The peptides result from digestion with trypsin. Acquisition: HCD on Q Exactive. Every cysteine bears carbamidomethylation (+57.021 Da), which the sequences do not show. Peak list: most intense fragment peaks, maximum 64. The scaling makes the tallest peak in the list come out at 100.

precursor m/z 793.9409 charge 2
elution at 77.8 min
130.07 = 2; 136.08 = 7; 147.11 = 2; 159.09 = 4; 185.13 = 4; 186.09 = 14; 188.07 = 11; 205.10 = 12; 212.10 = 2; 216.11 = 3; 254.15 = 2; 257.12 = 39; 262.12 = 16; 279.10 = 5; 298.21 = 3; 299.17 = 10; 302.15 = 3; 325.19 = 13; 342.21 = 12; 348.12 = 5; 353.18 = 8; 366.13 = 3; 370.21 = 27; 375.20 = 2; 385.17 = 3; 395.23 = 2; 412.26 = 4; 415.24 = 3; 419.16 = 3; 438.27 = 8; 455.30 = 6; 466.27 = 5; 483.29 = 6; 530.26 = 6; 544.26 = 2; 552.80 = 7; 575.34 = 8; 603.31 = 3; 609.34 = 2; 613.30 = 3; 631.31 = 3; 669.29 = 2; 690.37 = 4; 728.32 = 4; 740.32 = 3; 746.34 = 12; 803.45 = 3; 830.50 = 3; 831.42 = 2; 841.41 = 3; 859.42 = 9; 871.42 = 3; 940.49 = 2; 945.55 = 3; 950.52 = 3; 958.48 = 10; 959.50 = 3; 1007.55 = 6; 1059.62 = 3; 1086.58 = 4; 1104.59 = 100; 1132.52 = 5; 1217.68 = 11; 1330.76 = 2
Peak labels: 147.11 -> y_1 | 575.34 -> y_5 | 690.37 -> y_6 | 803.45 -> y_7 | 950.52 -> y_8 | 1007.55 -> y_9 | 1104.59 -> y_10 | 552.80 -> y_10²⁺ | 1217.68 -> y_11 | 609.34 -> y_11²⁺ | 1330.76 -> y_12 | 186.09 -> b_2 | 257.12 -> b_3 | 370.21 -> b_4 | 483.29 -> b_5 | 1086.58 -> y_10-H2O | 353.18 -> b_4-NH3 | 466.27 -> b_5-NH3 | 342.21 -> a_4 | 455.30 -> a_5 | 185.13 -> internal-AL | 205.10 -> internal-GF | 298.21 -> internal-ALL | 299.17 -> internal-NAL | 302.15 -> internal-PGF | 412.26 -> internal-NALL | 415.24 -> internal-LPGF | 530.26 -> internal-PGFID | 631.31 -> internal-PGFIDT
Peptide: ANALLPGFIDTDLVK
How sure: firm
Mods: none
Explained intensity: 65%
Measured neutral mass: 1585.867 Da
Stretches of unproven order: A1-N2, T11-V14